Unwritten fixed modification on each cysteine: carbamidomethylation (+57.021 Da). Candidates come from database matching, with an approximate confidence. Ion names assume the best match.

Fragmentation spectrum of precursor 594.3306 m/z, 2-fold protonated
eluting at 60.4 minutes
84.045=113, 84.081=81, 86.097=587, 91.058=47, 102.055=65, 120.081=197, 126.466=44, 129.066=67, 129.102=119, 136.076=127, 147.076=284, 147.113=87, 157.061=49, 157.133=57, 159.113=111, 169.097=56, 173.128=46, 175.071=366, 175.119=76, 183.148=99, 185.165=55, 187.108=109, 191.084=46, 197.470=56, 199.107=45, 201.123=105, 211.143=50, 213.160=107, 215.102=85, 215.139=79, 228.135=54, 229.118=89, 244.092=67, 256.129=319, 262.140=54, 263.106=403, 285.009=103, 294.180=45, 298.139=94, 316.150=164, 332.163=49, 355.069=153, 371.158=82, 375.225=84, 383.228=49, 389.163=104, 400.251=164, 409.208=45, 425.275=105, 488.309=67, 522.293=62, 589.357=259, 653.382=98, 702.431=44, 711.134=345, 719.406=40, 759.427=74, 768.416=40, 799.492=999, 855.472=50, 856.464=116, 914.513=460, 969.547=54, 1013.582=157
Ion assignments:
147.113: y(1)+ +K
262.140: y(2)+ +D
375.225: y(3)+ +L
488.309: y(4)+ +L
589.357: y(5)+ +T
702.431: y(6)+ +I
799.492: y(7)+ +P
400.251: y(7)++
914.513: y(8)+ +D
1013.582: y(9)+ +V
175.071: b(2)+ +SS
389.163: b(4)+ +VD
129.102: y(1)-H2O+
157.061: b(2)-H2O+
256.129: b(3)-H2O+
371.158: b(4)-H2O+
147.076: a(2)+
159.113: internal-SV-CO
169.097: internal-SV-H2O
183.148: internal-PI-CO
187.108: internal-SV
201.123: internal-LD-CO
211.143: internal-PI
215.102: internal-VD
215.139: internal-IT
229.118: internal-LD
425.275: internal-PITL
653.382: internal-PITLLD
84.081: imm K-NH3
86.097: imm L/I
Likeliest peptide: SSVDPITLLDK
Reliability: 99%
Elemental formula: C52H90N12O19
Precursor error: +1.8 ppm
Share of listed intensity explained: 63%
Bonds covered: 9 of 10
Source protein: 5-methyltetrahydropteroyltriglutamate--homocysteine S-methyltransferase (SMACR_05345, A0A8S8ZWH3)
Organism: Sordaria macrospora
Order taken from the database: none

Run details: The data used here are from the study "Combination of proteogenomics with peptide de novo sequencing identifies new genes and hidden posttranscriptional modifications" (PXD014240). Sample: Sordaria macrospora. The proteins had been digested by trypsin.